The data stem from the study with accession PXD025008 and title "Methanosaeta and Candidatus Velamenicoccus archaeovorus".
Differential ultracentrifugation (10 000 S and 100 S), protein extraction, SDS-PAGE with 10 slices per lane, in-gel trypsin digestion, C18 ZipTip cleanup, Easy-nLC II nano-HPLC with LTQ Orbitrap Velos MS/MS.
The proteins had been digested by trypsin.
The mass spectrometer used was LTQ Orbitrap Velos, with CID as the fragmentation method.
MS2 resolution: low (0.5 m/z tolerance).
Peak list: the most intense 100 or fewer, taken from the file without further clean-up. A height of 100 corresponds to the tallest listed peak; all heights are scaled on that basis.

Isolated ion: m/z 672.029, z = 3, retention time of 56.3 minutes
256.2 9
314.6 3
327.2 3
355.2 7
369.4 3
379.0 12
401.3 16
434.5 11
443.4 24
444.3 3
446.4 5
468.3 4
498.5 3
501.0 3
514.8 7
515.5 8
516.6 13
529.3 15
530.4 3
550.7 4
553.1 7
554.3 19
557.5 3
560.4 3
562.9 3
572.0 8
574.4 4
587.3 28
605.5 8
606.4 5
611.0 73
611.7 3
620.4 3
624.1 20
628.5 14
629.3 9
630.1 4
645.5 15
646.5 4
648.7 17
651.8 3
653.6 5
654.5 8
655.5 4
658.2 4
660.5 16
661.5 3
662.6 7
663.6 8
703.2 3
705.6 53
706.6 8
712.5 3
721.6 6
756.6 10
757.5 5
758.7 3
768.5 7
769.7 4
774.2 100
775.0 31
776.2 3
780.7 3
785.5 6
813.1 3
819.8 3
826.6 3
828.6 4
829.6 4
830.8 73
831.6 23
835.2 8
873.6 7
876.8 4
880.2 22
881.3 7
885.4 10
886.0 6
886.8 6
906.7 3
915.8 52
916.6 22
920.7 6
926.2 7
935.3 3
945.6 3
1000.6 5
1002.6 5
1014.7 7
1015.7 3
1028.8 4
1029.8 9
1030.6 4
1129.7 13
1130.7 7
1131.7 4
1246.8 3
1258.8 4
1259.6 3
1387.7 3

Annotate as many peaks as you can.
| m/z | ion |
|---|---|
| 401.3 | y3 |
| 529.3 | y4 |
| 628.5 | y5 |
| 756.6 | y7 |
| 379.0 | y7^2 |
| 885.4 | y8 |
| 443.4 | y8^2 |
| 1000.6 | y9 |
| 1246.8 | y11 |
| 624.1 | y11^2 |
| 705.6 | y12^2 |
| 774.2 | y13^2 |
| 516.6 | y13^3 |
| 830.8 | y14^2 |
| 554.3 | y14^3 |
| 880.2 | y15^2 |
| 587.3 | y15^3 |
| 915.8 | y16^2 |
| 611.0 | y16^3 |
| 648.7 | y17^3 |
| 256.2 | b3 |
| 355.2 | b4 |
| 468.3 | b5 |
| 605.5 | b6 |
| 768.5 | b7 |
| 1014.7 | b9 |
| 1129.7 | b10 |
| 1258.8 | b11 |
| 530.4 | y4 M+1 |
| 757.5 | y7 M+1 |
| 769.7 | b7 M+1 |
| 1015.7 | b9 M+1 |
| 1130.7 | b10 M+1 |
| 1259.6 | b11 M+1 |

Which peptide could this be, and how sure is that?
ALAVLHYFVDEGAVKPER
Estimated confidence: 0.99
Close rivals: n/a

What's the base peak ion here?
The peak at m/z 774.2 is assigned to y13^2, which represents the last 13 residues (HYFVDEGAVKPER), charge 2+.

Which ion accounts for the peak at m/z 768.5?
The peak at m/z 768.5 is the ion b7, which here means the first 7 residues (ALAVLHY), charge 1+.

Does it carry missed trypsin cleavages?
The peptide contains none.